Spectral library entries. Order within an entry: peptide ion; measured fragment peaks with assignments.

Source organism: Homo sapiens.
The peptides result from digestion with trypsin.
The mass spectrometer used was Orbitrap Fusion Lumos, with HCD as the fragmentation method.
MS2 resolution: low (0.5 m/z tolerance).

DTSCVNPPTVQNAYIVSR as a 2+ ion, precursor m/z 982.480
126.1	5	?
129.1	9	?
138.1	5	?
147.1	6	?
173.2	6	?
175.2	10	y1
199.1	5	b2-H2O
201.1	8	?
204.1	7	?
210.1	7	?
214.2	6	?
217.1	8	b2
244.2	7	y2-H2O
262.2	13	y2
274.1	6	?
286.2	10	b3-H2O
296.2	6	?
329.1	5	?
355.2	5	?
361.2	8	y3
389.2	20	b4-H2O
392.2	6	?
407.1	11	b4
472.2	6	?
474.3	8	y4
488.2	6	b5-H2O
506.2	9	b5
603.2	6	b6-NH3
620.2	6	b6
624.6	16	y11++
626.4	8	?
627.3	11	?
628.4	8	?
637.3	6	y5
664.6	6	?
672.8	100	y12++
673.4	87	?
683.4	8	?
708.5	7	y6
794.4	11	?
795.3	9	?
822.5	8	y7
950.5	21	y8
951.5	10	y8 iso1
973.2	9	?
974.4	10	?
1009.0	7	?
1049.6	8	y9
1050.5	6	y9 iso1
1070.6	7	?
1071.7	5	?
1072.8	6	?
1150.6	6	y10
1247.7	39	y11
1248.7	24	y11 iso1
1249.7	7	?
1250.6	6	?
1251.7	5	?
1327.7	5	?
1344.7	81	y12
1345.7	59	y12 iso1
1346.7	8	?
1458.8	15	y13
1459.7	9	y13 iso1
Conf.: confident, 99%

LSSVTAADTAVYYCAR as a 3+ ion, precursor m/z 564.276
120.1	16	?
129.1	58	?
130.1	19	?
136.1	54	Imm-Y
147.1	19	?
159.0	31	?
160.0	26	?
173.1	24	a2
175.1	22	y1
176.0	26	?
178.0	20	?
179.2	14	?
187.1	17	?
199.2	16	?
201.2	21	b2
210.2	29	?
211.1	19	?
212.1	31	?
229.3	13	?
235.1	16	?
260.1	16	a3
262.1	42	?
263.1	14	?
270.1	16	?
288.2	14	b3
338.2	13	y5++
341.1	19	?
349.2	22	y3
352.1	13	?
353.0	22	?
354.0	14	?
359.2	20	a4
369.2	15	?
370.1	14	?
388.1	14	?
413.2	13	?
426.2	20	?
512.2	59	y4
513.3	21	y4 iso1
526.6	15	?
528.0	14	?
538.3	14	?
539.3	18	?
541.3	12	?
546.2	32	?
547.3	30	?
555.7	48	?
556.4	37	?
588.3	19	?
652.4	16	?
675.3	100	y5
676.3	41	y5 iso1
680.4	20	?
714.1	14	?
771.4	13	?
774.4	45	y6
775.4	20	y6 iso1
840.5	26	?
841.4	14	?
845.4	23	y7
846.5	16	?
872.6	41	?
941.6	13	?
1000.6	18	?
Conf.: confident, 99%